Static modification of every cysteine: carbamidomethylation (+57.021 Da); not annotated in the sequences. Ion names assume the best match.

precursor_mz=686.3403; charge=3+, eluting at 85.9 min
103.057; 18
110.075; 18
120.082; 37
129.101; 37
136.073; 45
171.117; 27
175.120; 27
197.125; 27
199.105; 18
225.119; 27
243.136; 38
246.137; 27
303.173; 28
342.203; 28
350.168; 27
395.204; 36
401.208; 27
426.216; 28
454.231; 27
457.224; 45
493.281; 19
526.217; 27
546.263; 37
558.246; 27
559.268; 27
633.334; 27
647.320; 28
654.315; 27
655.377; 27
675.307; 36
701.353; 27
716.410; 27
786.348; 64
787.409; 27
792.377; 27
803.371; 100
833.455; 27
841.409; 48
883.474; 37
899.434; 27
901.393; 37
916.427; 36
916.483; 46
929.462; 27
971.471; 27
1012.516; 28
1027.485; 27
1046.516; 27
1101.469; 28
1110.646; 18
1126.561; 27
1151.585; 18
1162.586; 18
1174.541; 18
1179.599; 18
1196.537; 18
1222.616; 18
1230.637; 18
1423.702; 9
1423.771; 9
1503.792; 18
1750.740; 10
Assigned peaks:
- y1 +R, 175.120
- y2 +Q, 303.173
- y4 +NE, 546.263
- y5 +E, 675.307
- y6 +Q, 803.371
- y9 +EEL, 1174.541
- b3 +IID, 342.203
- b6 +LEA, 655.377
- b8 +DL, 883.474
- b9 +E, 1012.516
- y6-NH3, 786.348
- y7-NH3, 899.434
- y8-H2O, 1027.485
Interpretation: IIDLEADLEELQENEQR
Probability: 99%
Modifications: none
Calculated mass: 2055.9960 Da
Mass error: +1.5 ppm
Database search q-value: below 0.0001
Order taken from the database: I1-D3, L4-A6, D7-L8, E10-L11, N14-E15

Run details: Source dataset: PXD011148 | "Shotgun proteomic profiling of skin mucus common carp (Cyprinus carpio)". Species: Cyprinus carpio. Recorded for this sample: material: skin mucus; treatment: Ichthyophthirius multifiliis exposure by cohabitation; time: 1 day post-exposure; group: exposed 1 day. Proteolytic enzyme: trypsin. Measurements were performed with TripleTOF 5600 as the instrument.